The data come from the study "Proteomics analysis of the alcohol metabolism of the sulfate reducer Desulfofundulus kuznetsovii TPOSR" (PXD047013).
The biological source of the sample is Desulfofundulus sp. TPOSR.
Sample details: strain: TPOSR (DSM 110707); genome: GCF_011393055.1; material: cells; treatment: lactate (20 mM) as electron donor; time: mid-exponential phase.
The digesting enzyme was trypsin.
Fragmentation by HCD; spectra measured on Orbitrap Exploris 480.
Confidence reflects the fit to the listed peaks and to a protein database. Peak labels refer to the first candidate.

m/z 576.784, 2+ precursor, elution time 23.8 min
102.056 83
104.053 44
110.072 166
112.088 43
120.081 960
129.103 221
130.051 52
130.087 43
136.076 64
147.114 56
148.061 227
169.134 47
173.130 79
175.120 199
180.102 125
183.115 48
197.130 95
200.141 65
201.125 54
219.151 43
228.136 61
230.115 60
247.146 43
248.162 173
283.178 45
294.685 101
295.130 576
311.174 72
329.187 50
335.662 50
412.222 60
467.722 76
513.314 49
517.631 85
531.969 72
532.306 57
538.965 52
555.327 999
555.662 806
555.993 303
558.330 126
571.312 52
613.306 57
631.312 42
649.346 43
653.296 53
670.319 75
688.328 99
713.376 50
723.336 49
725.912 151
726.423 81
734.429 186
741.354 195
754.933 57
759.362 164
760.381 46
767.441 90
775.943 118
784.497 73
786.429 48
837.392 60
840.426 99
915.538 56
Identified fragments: 148.061 [y1 +E] | 295.130 [y2 +F] | 228.136 [b2 +QV] | 631.312 [b7] | 688.328 [b8 +G] | 759.362 [b9 +A] | 130.051 [y1-H2O] | 613.306 [b7-H2O] | 670.319 [b8-H2O] | 741.354 [b9-H2O] | 840.426 [b10-H2O] | 200.141 [a2] | 230.115 [internal-AGT] | 102.056 [imm E] | 120.081 [imm F]
Peptide: QVSSAGTGAVFE
Conf.: confident
Other candidates: nothing close
Modifications: none; Molecular formula: C49H77N13O19; Explained intensity: 33%; Backbone bonds with an ion: 6 of 11